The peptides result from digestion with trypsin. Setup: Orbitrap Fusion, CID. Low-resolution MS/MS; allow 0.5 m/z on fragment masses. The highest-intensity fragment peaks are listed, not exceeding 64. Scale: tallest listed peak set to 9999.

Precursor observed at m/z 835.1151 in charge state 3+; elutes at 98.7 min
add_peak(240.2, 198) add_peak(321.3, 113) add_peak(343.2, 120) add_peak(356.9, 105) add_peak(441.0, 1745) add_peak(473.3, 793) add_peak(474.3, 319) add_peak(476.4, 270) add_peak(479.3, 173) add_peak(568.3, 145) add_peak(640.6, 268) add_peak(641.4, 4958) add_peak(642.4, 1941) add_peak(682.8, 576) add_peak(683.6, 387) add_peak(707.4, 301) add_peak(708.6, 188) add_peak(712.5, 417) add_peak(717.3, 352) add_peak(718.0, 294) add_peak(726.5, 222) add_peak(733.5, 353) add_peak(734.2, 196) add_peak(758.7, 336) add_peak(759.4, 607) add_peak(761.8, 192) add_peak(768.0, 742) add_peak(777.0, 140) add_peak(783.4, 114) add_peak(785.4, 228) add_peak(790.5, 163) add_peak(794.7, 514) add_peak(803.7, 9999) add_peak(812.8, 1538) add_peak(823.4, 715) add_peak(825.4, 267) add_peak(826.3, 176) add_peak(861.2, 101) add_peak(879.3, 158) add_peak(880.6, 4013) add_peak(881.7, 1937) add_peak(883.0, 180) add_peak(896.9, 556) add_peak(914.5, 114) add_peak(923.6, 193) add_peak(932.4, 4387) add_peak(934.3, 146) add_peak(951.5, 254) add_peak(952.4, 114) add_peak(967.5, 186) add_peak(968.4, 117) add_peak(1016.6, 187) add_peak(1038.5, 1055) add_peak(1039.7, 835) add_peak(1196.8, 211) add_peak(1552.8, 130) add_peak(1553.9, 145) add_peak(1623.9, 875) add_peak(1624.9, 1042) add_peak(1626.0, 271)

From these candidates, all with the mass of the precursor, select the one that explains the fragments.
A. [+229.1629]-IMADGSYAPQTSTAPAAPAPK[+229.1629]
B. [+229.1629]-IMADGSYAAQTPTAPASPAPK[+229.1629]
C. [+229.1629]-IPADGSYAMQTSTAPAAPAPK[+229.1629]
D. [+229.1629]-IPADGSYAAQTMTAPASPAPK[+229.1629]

A: [+229.1629]-IMADGSYAPQTSTAPAAPAPK[+229.1629].

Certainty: almost certain, 99%
Peak labels:
y2 473.3
y4 641.4
y5 712.5
y7 880.6
y7(2+) 441.0
y8 951.5
y8(2+) 476.4
y13(2+) 733.5
b1 343.2
b7 967.5
b8 1038.5
b11(2+) 682.8
b12(2+) 726.5
b13 1552.8
b14 1623.9
b14(2+) 812.8
b16(2+) 896.9
b17(2+) 932.4
b13-H2O(2+) 768.0
b14-H2O(2+) 803.7
y4 13C 642.4
y7 13C 881.7
y8 13C 952.4
b7 13C 968.4
b8 13C 1039.7
b13 13C 1553.9
b14 13C 1624.9